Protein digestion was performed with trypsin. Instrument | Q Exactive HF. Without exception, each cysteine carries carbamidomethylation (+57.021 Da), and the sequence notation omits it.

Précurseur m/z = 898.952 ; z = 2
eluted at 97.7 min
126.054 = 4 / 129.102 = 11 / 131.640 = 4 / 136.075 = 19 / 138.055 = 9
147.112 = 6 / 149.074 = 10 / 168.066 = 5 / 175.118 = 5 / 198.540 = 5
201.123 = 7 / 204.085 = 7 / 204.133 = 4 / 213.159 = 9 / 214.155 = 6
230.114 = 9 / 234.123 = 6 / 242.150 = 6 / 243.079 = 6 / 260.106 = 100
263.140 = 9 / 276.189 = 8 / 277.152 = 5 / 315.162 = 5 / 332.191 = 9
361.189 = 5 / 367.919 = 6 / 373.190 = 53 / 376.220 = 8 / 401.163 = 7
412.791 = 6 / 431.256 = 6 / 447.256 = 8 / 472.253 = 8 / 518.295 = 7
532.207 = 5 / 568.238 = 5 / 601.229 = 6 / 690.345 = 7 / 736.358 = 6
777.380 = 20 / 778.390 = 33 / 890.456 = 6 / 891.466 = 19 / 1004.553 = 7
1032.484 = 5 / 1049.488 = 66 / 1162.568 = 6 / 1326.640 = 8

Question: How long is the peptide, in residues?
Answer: Its length is 16 residues.

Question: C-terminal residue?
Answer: K, that is, lysine.

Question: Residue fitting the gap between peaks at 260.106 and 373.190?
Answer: Peak-to-peak difference 113.084; matches leucine or isoleucine (L/I), residue mass 113.084.

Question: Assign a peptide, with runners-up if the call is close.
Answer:
#1 MQIVYIPSESMSVQGK (confidence 99%)

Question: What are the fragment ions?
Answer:
129.102  y1-H2O+
136.075  Y immonium
147.112  y1+
204.133  y2+
213.159  internal IV
214.155  internal QI-CO
242.150  internal QI
243.079  b2-NH3+
260.106  b2+
263.140  internal VY
277.152  internal YI
315.162  y3-NH3+
332.191  y3+
373.190  b3+
376.220  internal IVY
401.163  internal PSES
431.256  y4+
472.253  b4+
518.295  y5+
532.207  internal PSESM
736.358  y7+
1032.484  y10-NH3+
1049.488  y10+
1162.568  y11+

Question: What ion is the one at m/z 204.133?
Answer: The peak at m/z 204.133 is assigned to y2+, which represents the last 2 residues (GK), charge 1+.

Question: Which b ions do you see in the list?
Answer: b2, b3 and b4.

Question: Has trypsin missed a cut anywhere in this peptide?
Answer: No, none.

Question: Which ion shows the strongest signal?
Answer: That's b2+ at m/z 260.106, in other words the first 2 residues (MQ), charge 1+.